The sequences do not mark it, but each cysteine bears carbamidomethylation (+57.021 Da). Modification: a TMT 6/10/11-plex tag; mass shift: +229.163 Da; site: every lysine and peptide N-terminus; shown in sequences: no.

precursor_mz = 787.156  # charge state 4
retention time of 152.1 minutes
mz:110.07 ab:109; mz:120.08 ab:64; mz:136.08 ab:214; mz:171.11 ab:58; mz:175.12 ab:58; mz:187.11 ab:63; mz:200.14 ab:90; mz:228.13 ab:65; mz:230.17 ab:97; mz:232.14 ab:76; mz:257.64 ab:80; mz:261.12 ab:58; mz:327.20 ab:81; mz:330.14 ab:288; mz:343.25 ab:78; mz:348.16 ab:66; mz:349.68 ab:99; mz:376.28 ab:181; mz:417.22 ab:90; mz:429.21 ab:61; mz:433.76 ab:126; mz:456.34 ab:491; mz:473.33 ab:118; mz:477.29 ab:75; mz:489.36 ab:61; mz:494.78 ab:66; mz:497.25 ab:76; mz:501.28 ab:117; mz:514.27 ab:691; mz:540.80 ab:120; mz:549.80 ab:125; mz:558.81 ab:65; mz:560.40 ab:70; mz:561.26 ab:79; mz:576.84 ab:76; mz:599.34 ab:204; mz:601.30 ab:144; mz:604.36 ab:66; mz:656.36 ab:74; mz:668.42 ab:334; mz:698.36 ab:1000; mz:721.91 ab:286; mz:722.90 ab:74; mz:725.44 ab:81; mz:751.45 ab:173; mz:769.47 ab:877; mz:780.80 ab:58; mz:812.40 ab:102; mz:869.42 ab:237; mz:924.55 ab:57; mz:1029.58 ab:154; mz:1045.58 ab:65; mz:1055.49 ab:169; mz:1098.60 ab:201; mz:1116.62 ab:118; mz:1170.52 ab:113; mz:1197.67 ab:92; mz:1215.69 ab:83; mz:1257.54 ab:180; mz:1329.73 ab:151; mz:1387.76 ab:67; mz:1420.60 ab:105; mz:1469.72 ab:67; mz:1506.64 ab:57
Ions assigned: imm Y (136.08); int. VA (171.11); y1 (175.12); int. SV (187.11); int. NI-CO (200.14); int. NI (228.13); tag ion (230.17); y2 (232.14); y5²⁺ (257.64); int. PY (261.12); int. VNI (327.20); int. PYS-H2O (330.14); b1 (343.25); int. PYS (348.16); y7²⁺ (349.68); y4 (417.22); b2 (456.34); y5-NH3 (497.25); y5 (514.27); int. PYSVN (561.26); y6 (601.30); b4 (668.42); y7 (698.36); b5-H2O (751.45); b5 (769.47); y8 (812.40); y9 (869.42); b7 (1029.58); y11 (1055.49); b8-H2O (1098.60); b8 (1116.62); y12 (1170.52); b9-H2O (1197.67); b9 (1215.69); y13 (1257.54); b10 (1329.73); y14 (1420.60)
Interpretation: LIPDTPYSVNIVALYSDGEGNPSPGQGR
How sure: 0.99
Modifications: only the fixed ones | Elemental formula: C136[13C]4H218N35[15N]O46 | Share of listed intensity explained: 73% | Cleavages seen: 20 of 27 | From protein: Collagen type XII alpha 1 chain (COL12A1, A0ABI7XGY5) | Order taken from the database: P3-D4, P6-Y7, I11-L14, G18-E19, G25-Q26

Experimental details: Species sampled: Felis catus. Experimental condition: material: kidney medulla. Proteins were cut into peptides with trypsin. Data were collected on Orbitrap Fusion Lumos.